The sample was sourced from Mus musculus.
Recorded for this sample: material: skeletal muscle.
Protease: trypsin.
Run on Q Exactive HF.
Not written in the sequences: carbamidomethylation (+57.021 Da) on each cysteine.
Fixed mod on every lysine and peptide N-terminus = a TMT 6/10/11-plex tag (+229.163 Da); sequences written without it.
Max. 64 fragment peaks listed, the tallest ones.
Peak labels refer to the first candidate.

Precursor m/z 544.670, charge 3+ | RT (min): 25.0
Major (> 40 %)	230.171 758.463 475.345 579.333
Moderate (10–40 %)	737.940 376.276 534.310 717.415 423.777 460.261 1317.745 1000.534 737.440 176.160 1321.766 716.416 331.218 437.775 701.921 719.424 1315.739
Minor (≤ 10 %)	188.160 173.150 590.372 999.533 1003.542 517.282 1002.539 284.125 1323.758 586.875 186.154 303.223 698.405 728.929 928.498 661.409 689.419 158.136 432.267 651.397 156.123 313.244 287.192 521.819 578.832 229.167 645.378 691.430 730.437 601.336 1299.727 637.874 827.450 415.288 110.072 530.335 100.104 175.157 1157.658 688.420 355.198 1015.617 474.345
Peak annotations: {"y1 +K": 376.276, "y2 +V": 475.345, "y3 +D": 590.372, "y4 +A": 661.409, "y5 +P": 758.463, "y7^2 +GK": 586.875, "y8^2 +E": 651.397, "b1 +T": 331.218, "b2 +E": 460.261, "b3 +G": 517.282, "b4^2 +K": 437.775, "b6^2 +PA": 521.819, "b7 +D": 1157.658, "b7^2": 579.333, "a1": 303.223, "a2": 432.267, "int. PAD": 284.125, "tag ion": 230.171}
Best hit: TEGKPADVK, 0.99
PTMs: only the fixed ones
Theoretical neutral mass: 1630.9863 Da
Explained intensity: 51%
Backbone bonds with an ion: 8 of 8
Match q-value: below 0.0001
Protein: Microtubule-associated protein 4 (Map4, P27546)
Protein positions: 812-820
Species: Mus musculus
Order not shown by the fragments: none